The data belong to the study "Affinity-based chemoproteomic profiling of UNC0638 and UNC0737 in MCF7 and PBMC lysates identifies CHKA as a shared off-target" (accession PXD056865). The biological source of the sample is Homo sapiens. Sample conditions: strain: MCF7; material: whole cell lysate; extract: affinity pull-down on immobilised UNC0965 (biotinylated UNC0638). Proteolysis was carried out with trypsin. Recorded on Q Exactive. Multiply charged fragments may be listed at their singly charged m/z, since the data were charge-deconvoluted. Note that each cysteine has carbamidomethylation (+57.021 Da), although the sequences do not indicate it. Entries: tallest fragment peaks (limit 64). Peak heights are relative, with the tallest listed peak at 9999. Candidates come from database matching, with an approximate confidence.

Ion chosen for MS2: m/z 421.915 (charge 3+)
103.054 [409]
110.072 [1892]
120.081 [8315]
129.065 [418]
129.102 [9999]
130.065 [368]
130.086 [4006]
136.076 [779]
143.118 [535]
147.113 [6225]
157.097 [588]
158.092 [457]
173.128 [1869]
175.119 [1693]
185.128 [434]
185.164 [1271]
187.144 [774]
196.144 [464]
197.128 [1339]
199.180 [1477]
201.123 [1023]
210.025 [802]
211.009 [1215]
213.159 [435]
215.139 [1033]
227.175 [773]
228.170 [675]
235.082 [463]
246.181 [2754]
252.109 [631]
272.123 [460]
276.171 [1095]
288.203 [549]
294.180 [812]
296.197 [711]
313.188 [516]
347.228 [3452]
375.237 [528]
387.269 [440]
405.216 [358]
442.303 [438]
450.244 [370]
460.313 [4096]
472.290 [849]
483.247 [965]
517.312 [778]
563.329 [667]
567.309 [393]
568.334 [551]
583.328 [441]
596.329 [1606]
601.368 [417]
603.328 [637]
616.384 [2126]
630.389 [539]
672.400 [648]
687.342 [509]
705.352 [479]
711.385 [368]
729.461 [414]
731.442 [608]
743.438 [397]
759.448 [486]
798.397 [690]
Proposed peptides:
1. FKVGTDGVITVK (0.99)
PTMs: none
Chemical formula: C58H98N14O17
Theoretical neutral mass: 1262.7234 Da
Share of listed intensity explained: 63%
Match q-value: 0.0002
Neutral mass: 1262.723 Da
Order taken from the database: F1-K2, G4-G7
Matched peaks:
103.054 [409] <?>
110.072 [1892] <?>
120.081 [8315] <imm. F>
129.065 [418] <?>
129.102 [9999] <y1-18>
130.065 [368] <?>
130.086 [4006] <y1-17>
136.076 [779] <?>
143.118 [535] <?>
147.113 [6225] <y1>
157.097 [588] <VG internal>
158.092 [457] <?>
173.128 [1869] <TV-28 internal>
175.119 [1693] <?>
185.128 [434] <?>
185.164 [1271] <VI-28 internal>
187.144 [774] <IT-28 internal>
196.144 [464] <?>
197.128 [1339] <IT-18 internal>
199.180 [1477] <?>
201.123 [1023] <TV internal>
210.025 [802] <?>
211.009 [1215] <?>
213.159 [435] <VI internal>
215.139 [1033] <IT internal>
227.175 [773] <?>
228.170 [675] <y2-18>
235.082 [463] <?>
246.181 [2754] <y2>
252.109 [631] <?>
272.123 [460] <DGV internal>
276.171 [1095] <b2>
288.203 [549] <?>
294.180 [812] <?>
296.197 [711] <?>
313.188 [516] <?>
347.228 [3452] <y3>
375.237 [528] <b3>
387.269 [440] <?>
405.216 [358] <?>
442.303 [438] <y4-18>
450.244 [370] <?>
460.313 [4096] <y4>
472.290 [849] <?>
483.247 [965] <?>
517.312 [778] <?>
563.329 [667] <?>
567.309 [393] <?>
568.334 [551] <?>
583.328 [441] <?>
596.329 [1606] <?>
601.368 [417] <?>
603.328 [637] <?>
616.384 [2126] <?>
630.389 [539] <?>
672.400 [648] <?>
687.342 [509] <b7-18>
705.352 [479] <b7>
711.385 [368] <?>
729.461 [414] <?>
731.442 [608] <?>
743.438 [397] <?>
759.448 [486] <?>
798.397 [690] <?>